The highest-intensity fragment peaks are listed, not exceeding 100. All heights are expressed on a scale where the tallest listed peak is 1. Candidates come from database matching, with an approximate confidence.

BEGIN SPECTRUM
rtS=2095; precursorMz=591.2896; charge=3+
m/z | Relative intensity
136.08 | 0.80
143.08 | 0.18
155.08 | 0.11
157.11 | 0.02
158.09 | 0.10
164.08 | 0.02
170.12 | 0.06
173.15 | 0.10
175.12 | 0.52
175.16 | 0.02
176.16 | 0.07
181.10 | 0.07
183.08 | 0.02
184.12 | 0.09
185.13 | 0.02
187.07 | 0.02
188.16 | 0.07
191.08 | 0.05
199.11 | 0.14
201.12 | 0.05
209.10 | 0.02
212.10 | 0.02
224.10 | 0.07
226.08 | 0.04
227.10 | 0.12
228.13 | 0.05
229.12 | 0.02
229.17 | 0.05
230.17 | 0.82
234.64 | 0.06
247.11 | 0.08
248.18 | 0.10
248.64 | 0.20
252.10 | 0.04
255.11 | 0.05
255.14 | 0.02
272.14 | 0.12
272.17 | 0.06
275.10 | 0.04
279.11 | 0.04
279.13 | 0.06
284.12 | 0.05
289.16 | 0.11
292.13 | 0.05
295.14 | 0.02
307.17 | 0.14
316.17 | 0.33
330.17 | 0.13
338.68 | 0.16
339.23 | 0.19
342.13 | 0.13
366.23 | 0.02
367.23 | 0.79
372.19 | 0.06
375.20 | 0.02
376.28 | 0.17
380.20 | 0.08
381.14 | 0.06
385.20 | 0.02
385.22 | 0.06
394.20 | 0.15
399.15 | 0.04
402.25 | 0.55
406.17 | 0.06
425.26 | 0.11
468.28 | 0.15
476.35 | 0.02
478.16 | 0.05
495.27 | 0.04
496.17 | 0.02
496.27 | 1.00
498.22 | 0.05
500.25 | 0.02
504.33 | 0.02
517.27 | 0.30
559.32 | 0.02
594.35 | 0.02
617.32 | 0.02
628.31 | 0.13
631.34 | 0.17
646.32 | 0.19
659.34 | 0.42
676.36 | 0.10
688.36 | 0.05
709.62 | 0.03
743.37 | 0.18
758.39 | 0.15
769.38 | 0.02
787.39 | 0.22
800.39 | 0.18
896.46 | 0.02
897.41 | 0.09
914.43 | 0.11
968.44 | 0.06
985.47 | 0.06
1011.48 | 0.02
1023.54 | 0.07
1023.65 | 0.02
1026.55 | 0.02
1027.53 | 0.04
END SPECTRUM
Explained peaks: Imm-Y = 136.08, internal-GP = 155.08, y1-H2O+ = 157.11, y1-NH3+ = 158.09, y1+ = 175.12, b1++ = 184.12, internal-PE-CO = 199.11, internal-DL-CO = 201.12, internal-PE = 227.10, internal-LN = 228.13, internal-DL = 229.12, intact tag = 230.17, b2++ = 248.64, y2-NH3+ = 272.14, internal-GPE = 284.12, y2+ = 289.16, internal-YQ = 292.13, b3++ = 330.17, a1+ = 339.23, internal-PED = 342.13, b1+ = 367.23, y6++ = 372.19, b4-H2O++ = 385.20, y3-NH3+ = 385.22, b4++ = 394.20, internal-GPED = 399.15, y3+ = 402.25, a2+ = 468.28, b2+ = 496.27, y4-NH3+ = 500.25, y4+ = 517.27, a3+ = 631.34, y5+ = 646.32, b3+ = 659.34, y6+ = 743.37, b4-H2O+ = 769.38, b4+ = 787.39, y7+ = 800.39, y8-NH3+ = 897.41, y8+ = 914.43, y9-NH3+ = 968.44, y9+ = 985.47, b7-H2O+ = 1011.48
Proposed peptides:
1) (tmt)-HEYQANGPEDLNR, very high
Precursor mass error: -1.0 ppm
Bonds covered: 12 of 12
Protein match: Destrin (Dstn, Q9R0P5)
Protein's organism: Mus musculus
Precursor neutral mass: 1770.847 Da

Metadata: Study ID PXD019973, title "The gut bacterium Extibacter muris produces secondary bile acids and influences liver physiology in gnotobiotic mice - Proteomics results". The origin of the sample is Mus musculus. Recorded for this sample: material: liver. Digestion protease: trypsin. Acquisition instrument: Q Exactive HF.